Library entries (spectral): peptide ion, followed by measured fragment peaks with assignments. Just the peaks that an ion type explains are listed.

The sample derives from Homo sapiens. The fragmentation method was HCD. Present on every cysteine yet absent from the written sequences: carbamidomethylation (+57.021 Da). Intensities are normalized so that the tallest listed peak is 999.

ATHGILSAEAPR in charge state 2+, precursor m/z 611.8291
- 110.07  295 (Imm-H)
- 175.12  42 (y1)
- 195.09  138 (int HG)
- 239.11  48 (int TH)
- 255.14  85 (y2-NH3)
- 272.17  67 (y2)
- 292.14  105 (b3-H2O)
- 308.17  88 (int HGI)
- 310.15  150 (b3)
- 343.21  184 (y3)
- 367.17  236 (b4)
- 421.26  36 (int HGIL)
- 452.26  82 (a5)
- 472.25  33 (y4)
- 480.26  169 (b5)
- 516.78  45 (y10-H2O++)
- 525.79  916 (y10++)
- 543.29  94 (y5)
- 576.31  95 (y11++)
- 593.34  62 (b6)
- 602.83  59 (precursor-H2O++)
- 630.32  388 (y6)
- 743.40  644 (y7)
- 856.49  250 (y8)
- 913.51  999 (y9)
- 1050.57  80 (y10)
Estimated confidence: firm

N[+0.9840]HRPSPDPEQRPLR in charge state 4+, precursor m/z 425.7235
- 175.12  98 (y1)
- 185.09  53 (int PS)
- 213.09  75 (int PD)
- 225.10  47 (a2)
- 227.11  52 (int PE)
- 253.10  104 (b2)
- 288.14  55 (b5-H2O++)
- 297.15  69 (b5++)
- 335.21  285 (y5++)
- 345.67  111 (b6++)
- 385.26  114 (y3)
- 394.18  104 (b7-H2O++)
- 394.68  80 (b7-NH3++)
- 396.97  86 (y13++++)
- 397.22  160 (y13++++ iso1)
- 397.47  94 (y13++++ iso2)
- 403.19  342 (b7++)
- 409.20  72 (b3)
- 421.22  100 (precursor-H2O++++)
- 421.47  204 (precursor-NH3++++)
- 421.72  179 (precursor-NH3++++ iso1)
- 439.75  74 (y7-NH3++)
- 448.26  999 (y7++)
- 483.27  62 (y12+++)
- 483.60  96 (y12+++ iso1)
- 516.24  48 (b9++)
- 554.30  107 (y9++)
- 554.80  120 (y9++ iso1)
- 575.28  44 (b5-H2O)
- 593.29  59 (b5)
- 690.34  67 (b6)
- 805.37  63 (b7)
Estimated confidence: firm